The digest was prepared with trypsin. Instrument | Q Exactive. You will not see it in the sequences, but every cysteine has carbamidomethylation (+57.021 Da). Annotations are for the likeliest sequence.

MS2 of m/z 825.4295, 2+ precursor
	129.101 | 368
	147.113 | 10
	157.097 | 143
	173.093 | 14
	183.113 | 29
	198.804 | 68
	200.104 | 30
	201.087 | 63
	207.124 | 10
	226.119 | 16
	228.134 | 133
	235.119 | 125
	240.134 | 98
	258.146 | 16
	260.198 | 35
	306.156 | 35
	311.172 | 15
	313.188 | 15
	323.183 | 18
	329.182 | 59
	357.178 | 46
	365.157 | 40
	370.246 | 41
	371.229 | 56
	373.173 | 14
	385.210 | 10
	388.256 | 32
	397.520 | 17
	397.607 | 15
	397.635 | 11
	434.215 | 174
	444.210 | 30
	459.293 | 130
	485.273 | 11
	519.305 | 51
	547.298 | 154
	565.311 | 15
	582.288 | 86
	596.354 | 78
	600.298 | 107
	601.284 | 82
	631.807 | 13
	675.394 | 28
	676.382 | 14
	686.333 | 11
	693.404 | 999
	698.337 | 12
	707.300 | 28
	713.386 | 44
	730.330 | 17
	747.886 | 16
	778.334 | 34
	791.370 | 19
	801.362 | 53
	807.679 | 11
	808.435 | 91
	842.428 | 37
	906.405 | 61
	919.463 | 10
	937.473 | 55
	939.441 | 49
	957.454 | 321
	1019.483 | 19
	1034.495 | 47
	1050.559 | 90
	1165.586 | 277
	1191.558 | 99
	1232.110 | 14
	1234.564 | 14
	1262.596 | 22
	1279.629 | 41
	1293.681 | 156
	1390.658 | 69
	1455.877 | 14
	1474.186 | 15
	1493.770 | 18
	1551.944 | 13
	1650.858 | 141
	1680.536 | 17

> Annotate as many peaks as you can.
147.11: y1+
260.20: y2+
388.26: y3+
459.29: y4+
596.35: y5+
693.40: y6+
808.44: y7+
937.47: y8+
1050.56: y9+
1165.59: y10+
1293.68: y11+
1493.77: y13+
157.10: b2+
228.13: b3+
357.18: b4+
485.27: b5+
600.30: b6+
713.39: b7+
842.43: b8+
957.45: b9+
1191.56: b11+
1262.60: b12+
631.81: b12++
1390.66: b13+
370.25: y3-H2O+
371.23: y3-NH3+
676.38: y6-NH3+
919.46: y8-H2O+
582.29: b6-H2O+
939.44: b9-H2O+
129.10: a2+
329.18: a4+
173.09: internal AE-CO
200.10: internal AQ
201.09: internal AE
207.12: internal PH-CO
235.12: internal PH
240.13: internal EK-H2O
258.15: internal EK
306.16: internal PHA
313.19: internal AQI
373.17: internal EKD
434.22: internal PHAQ
444.21: internal AEKD
547.30: internal PHAQI

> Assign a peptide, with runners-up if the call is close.
GVAEKDLEDPHAQIK
Match confidence: confident

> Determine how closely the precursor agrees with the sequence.
A theoretical m/z of 825.4283 puts the error at +1.5 ppm.

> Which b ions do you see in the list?
b2, b3, b4, b5, b6, b7, b8, b9, b11, b12 and b13.

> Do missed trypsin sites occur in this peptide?
1, namely after K5.